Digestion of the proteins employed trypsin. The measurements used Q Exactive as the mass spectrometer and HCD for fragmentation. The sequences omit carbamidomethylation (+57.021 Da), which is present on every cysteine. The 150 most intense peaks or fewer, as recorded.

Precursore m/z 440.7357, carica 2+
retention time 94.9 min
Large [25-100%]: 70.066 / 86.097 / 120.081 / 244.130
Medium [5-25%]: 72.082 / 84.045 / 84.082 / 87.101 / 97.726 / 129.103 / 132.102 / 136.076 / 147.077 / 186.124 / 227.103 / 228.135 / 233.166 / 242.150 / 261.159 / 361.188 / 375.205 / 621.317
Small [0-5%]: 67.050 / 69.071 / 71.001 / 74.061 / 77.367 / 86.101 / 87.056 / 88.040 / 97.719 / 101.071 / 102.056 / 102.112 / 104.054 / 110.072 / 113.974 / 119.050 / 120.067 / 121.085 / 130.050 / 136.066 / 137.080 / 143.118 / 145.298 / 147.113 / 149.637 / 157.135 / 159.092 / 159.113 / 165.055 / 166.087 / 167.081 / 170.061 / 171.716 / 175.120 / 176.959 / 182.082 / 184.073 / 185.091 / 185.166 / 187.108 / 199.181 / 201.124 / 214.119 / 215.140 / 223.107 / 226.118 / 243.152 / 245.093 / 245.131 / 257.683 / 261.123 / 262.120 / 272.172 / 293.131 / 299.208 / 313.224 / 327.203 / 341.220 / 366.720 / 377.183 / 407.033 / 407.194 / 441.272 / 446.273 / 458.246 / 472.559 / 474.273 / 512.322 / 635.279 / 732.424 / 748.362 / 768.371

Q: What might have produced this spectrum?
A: IFNVYPQ
Probability: 90%

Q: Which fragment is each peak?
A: 70.066 imm(P), 72.082 imm(V), 84.045 imm(Q-NH3), 86.097 imm(L/I), 87.056 imm(N), 87.101 imm(L/I) isotope, 101.071 imm(Q), 120.081 imm(F), 121.085 imm(F) isotope, 130.050 y1-NH3, 136.076 imm(Y), 137.080 imm(Y) isotope, 147.077 y1, 186.124 internal NV-CO, 214.119 internal NV, 226.118 y2-H2O, 227.103 y2-NH3, 233.166 a2, 244.130 y2, 245.131 y2 isotope, 261.123 internal YP, 261.159 b2, 262.120 internal FN, 361.188 internal FNV, 375.205 b3, 377.183 internal NVY, 407.194 y3, 474.273 b4

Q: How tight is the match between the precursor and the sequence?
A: Using the theoretical m/z of 440.7318, one obtains an error of +8.8 ppm.

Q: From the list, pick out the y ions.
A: y1, y2 and y3.

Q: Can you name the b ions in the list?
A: b2, b3 and b4.

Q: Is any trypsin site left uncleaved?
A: Zero missed sites.